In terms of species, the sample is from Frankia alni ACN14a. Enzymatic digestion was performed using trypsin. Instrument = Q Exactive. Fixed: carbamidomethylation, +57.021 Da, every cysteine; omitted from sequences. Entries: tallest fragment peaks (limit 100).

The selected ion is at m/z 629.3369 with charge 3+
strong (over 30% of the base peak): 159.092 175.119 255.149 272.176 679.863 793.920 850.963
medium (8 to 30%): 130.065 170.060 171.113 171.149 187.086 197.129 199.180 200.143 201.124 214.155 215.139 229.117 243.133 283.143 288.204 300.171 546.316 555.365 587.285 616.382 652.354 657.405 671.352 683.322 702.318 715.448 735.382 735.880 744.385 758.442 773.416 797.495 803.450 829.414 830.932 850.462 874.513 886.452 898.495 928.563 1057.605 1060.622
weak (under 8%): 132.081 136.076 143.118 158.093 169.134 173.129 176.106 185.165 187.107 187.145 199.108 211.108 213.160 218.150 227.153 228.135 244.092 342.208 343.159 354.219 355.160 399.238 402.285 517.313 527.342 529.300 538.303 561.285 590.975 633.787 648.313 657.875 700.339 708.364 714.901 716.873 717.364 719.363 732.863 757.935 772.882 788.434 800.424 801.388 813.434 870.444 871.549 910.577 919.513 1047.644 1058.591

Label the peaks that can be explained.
{"y1": 175.12, "y7": 657.41, "y10++": 538.30, "y13++": 679.86, "y14++": 744.39, "y15++": 793.92, "y16++": 850.46, "b2": 300.17, "b3": 399.24, "y1-NH3": 158.09, "y10-H2O++": 529.30, "y13-NH3++": 671.35, "y14-H2O++": 735.38, "a2": 272.18, "int(AV-CO)": 143.12, "int(AV)": 171.11, "int(LV-CO)": 185.17, "int(VE-CO)": 201.12, "int(VE-H2O)": 211.11, "int(LV)": 213.16, "int(GAV)": 228.14, "int(VE)": 229.12, "int(DAG)": 244.09, "int(PGERFD)": 702.32, "immonium W": 159.09, "y14-H2O++ isotope": 735.88, "y16++ isotope": 850.96}

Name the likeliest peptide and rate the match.
#1 WLVEPGERFDAGAVLAR [99%]

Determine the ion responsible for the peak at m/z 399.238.
For m/z 399.238, the assignment is b3: the first 3 residues (WLV), charge 1+.

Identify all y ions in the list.
y1, y7, y10, y13, y14, y15 and y16.